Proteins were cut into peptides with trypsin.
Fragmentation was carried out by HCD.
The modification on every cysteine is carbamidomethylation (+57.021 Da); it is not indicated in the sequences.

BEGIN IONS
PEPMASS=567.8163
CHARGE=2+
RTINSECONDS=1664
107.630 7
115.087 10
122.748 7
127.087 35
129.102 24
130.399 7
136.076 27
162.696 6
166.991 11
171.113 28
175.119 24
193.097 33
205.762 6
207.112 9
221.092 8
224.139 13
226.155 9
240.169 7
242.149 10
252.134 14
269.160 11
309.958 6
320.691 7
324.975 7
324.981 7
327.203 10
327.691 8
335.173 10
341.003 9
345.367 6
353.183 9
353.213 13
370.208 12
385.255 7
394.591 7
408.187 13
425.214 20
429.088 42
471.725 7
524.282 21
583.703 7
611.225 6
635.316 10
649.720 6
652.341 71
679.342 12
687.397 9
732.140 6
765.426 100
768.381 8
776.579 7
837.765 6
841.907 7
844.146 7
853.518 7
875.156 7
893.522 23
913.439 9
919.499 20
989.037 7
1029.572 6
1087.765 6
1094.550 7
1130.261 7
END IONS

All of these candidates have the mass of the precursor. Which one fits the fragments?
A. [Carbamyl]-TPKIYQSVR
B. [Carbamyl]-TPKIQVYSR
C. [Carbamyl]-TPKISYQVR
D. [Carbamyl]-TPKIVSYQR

B fits best. b and y ion matches: 6 for A, 8 for B, 6 for C and 6 for D.

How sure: almost certain
Assignments:
Y immonium: 136.076
y1: 175.119
b4++: 242.149
b3-NH3: 353.183
b3: 370.208
y3-NH3: 408.187
y3: 425.214
y4: 524.282
y5-NH3: 635.316
y5: 652.341
y6: 765.426
y7: 893.522